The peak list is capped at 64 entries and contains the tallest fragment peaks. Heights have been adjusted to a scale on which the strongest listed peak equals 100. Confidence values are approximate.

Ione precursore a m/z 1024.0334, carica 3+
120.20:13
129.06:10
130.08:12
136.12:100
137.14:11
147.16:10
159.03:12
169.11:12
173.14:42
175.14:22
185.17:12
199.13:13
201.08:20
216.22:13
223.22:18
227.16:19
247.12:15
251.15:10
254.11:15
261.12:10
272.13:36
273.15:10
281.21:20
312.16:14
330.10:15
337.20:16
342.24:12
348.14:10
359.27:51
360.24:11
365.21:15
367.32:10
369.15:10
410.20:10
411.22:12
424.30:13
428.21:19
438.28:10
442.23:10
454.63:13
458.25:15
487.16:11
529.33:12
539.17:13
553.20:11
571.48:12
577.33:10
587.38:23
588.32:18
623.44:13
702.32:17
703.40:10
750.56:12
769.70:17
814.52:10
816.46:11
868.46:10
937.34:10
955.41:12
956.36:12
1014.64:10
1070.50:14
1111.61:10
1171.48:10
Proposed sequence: unknown
Precursor neutral mass: 3069.078 Da

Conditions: The sample was prepared from Mus musculus. Spectra from Orbitrap Fusion Lumos. Low-resolution MS/MS; allow 0.5 m/z on fragment masses.